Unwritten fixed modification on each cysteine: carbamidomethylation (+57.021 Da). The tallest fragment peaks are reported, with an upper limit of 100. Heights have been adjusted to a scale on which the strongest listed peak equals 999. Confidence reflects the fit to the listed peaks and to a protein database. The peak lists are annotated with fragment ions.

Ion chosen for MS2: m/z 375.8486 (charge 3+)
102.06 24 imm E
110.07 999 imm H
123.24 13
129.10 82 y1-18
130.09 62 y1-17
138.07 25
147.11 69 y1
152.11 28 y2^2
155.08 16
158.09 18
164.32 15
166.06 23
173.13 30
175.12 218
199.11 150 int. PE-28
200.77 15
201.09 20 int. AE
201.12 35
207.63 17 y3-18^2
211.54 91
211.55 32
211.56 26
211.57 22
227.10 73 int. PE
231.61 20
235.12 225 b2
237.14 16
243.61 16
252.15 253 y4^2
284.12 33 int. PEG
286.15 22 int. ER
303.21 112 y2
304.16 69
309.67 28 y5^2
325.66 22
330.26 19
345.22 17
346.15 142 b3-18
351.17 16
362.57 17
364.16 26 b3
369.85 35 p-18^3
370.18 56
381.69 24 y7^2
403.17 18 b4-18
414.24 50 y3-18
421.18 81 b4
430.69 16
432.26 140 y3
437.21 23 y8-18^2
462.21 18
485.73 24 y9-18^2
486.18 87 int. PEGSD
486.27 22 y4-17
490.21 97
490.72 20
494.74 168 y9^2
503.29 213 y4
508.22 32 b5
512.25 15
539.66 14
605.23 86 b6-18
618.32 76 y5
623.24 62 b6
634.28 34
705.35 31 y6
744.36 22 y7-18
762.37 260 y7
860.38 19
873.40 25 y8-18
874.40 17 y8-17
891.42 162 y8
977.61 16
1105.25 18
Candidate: HPEGSDAERK (high, 99%)
Modifications: none | Molecular formula: C45H72N16O18 | Monoisotopic mass: 1124.5210 Da | Share of listed intensity explained: 78% | Observed mass: 1124.524 Da | Order not shown by the fragments: none

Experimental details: Taxon: Homo sapiens. Sample details: material: stimulated saliva; extract: LysC and trypsin digest; method: nano-LC C18 reversed phase, Q Exactive HF, top12 DDA HCD. For digestion, trypsin was used. Note that fragmentation was by HCD.